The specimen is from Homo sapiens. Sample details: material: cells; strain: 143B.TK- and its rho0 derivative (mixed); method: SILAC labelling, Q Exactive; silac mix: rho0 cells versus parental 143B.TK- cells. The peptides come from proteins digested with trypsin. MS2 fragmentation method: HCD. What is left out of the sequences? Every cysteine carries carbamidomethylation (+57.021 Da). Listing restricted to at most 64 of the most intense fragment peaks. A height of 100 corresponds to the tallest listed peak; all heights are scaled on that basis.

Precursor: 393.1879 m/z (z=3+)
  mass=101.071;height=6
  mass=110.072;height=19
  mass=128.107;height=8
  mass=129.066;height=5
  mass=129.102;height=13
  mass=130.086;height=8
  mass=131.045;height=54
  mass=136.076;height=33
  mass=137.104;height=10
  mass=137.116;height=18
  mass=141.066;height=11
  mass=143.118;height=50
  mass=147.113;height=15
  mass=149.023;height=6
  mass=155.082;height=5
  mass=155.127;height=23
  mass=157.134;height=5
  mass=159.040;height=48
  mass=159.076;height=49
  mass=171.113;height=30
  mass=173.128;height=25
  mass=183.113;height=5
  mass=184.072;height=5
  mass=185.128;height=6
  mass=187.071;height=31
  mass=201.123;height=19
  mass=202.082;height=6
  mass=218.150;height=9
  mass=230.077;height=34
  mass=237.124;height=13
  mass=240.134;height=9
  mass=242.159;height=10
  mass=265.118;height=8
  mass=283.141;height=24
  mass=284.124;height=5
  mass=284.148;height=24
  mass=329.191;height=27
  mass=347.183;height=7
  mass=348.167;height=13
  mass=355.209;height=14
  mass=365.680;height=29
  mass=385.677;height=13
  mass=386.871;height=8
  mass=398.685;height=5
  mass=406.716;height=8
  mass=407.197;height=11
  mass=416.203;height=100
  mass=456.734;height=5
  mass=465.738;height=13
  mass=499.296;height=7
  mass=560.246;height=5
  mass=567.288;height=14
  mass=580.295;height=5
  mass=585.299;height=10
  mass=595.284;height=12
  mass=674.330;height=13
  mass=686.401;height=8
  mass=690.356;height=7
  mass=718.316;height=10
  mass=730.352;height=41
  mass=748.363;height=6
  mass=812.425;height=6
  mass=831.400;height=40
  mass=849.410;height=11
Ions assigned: y1 = 147.113, y2 = 218.150, y3 = 355.209, y5 = 585.299, y6 = 748.363, y7 = 849.410, b1 = 159.040, b2 = 230.077, y1-H2O = 129.102, y1-NH3 = 130.086, y2-NH3 = 201.123, y5-H2O = 567.288, y5-H2O²⁺ = 284.148, y6-H2O = 730.352, y6-H2O²⁺ = 365.680, y7-H2O = 831.400, y7-H2O²⁺ = 416.203, y8-H2O²⁺ = 465.738, a1 = 131.045, a2 = 202.082, AV-CO internal = 143.118, AV internal = 171.113, TY-CO internal = 237.124, TY internal = 265.118, imm H = 110.072, imm Y = 136.076
Sequence: [+43.0058]-DAVTYTEHAK
How sure: confident, 99%
Elemental formula: C50H76N14O19
Precursor mass error: +0.6 ppm